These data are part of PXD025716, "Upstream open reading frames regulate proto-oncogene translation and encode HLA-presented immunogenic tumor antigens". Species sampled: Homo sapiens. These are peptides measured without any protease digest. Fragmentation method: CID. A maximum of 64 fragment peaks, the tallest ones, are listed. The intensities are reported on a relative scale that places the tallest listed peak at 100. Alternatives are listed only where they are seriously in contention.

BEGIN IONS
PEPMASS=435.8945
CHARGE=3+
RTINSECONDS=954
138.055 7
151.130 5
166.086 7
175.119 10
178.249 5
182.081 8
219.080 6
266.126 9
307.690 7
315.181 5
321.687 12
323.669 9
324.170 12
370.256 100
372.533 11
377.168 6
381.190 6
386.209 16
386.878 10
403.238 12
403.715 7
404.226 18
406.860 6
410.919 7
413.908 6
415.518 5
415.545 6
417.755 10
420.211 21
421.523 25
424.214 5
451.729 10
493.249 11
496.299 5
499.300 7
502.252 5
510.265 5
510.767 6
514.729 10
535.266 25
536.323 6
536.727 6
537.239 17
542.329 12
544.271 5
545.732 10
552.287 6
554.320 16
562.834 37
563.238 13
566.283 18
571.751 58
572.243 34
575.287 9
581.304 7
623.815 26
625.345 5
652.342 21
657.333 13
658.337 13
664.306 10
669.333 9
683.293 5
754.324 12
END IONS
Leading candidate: RRLSEEMTQR, high, 99%
Formula: C51H92N20O18S; Calculated monoisotopic mass: 1304.6619 Da; Mass error: -0.2 ppm; Explained intensity: 18%; Backbone bonds with an ion: 6 of 9; Protein match: Vacuolar protein-sorting-associated protein 36 (VPS36, Q86VN1); Neutral mass: 1304.662 Da; Stretches of unproven order: R2-E5
Peak labels:
y4+	535.266
y3+	404.226
b9++	566.283
b6++	386.209
b5++	321.687
b8-H2O++	493.249
y5+	664.306
b7++	451.729
y1+	175.119
y9++	575.287
b5-NH3+	625.345
b8++	502.252
b4-NH3+	496.299